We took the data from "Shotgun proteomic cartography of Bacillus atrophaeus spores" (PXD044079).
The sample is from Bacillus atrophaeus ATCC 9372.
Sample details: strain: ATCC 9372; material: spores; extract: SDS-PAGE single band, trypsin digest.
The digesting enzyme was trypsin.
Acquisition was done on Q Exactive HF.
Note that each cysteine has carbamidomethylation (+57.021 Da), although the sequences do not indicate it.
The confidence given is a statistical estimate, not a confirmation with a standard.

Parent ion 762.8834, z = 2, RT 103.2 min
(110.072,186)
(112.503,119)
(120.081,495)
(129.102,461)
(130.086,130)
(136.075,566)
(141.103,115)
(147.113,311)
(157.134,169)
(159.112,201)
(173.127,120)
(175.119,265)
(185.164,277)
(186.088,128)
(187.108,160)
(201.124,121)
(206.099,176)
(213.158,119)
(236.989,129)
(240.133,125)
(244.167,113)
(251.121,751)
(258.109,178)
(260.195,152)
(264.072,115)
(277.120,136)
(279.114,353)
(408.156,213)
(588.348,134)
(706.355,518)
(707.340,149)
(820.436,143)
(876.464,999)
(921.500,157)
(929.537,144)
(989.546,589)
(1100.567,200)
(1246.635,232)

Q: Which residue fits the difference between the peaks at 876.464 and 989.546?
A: The separation is 113.082, consistent with leucine or isoleucine (L/I) at residue mass 113.084.

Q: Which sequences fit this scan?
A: MFEQLGITDETLK (very strong)

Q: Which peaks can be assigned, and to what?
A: 120.08 Imm-F; 129.10 y1-H2O; 130.09 y1-NH3; 147.11 y1; 251.12 a2; 258.11 int EQ; 260.20 y2; 279.11 b2; 408.16 b3; 706.36 y6; 876.46 y8; 989.55 y9; 1100.57 y10-NH3; 1246.64 y11

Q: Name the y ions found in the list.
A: y1, y2, y6, y8, y9 and y11.